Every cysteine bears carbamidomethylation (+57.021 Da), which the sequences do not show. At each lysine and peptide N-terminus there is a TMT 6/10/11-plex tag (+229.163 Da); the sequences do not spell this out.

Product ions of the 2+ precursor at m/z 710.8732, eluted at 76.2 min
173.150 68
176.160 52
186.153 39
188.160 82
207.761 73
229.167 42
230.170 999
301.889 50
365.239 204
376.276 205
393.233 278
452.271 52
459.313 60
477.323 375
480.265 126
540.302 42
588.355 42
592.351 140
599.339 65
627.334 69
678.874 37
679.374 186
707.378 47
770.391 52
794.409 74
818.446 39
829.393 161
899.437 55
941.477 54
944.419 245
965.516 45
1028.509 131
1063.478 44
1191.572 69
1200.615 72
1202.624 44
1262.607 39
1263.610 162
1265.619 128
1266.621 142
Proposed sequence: YSFSDDTK (high)
Chemical formula: C58[13C]8H99N11[15N]2O21 | Calculated mass: 1419.7288 Da | Explained intensity: 67% | Taxon: Mus musculus | Neutral mass: 1419.732 Da | Order not fixed by the main ion series: none
Interpreted peaks:
cleaved tag	230.170
a1	365.239
y1	376.276
b1	393.233
a2	452.271
y2-H2O	459.313
y2	477.323
b2	480.265
y3	592.351
a3	599.339
b3	627.334
y4	707.378
y5	794.409
b5	829.393
y6	941.477
b6	944.419
y7	1028.509

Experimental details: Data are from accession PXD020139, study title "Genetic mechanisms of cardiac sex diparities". Sample species: Mus musculus. Recorded for this sample: material: heart; mixed conditions: sexes and strains or genotypes in one TMT set; fraction: 3. The protease here was trypsin. Instrument: Q Exactive HF, HCD.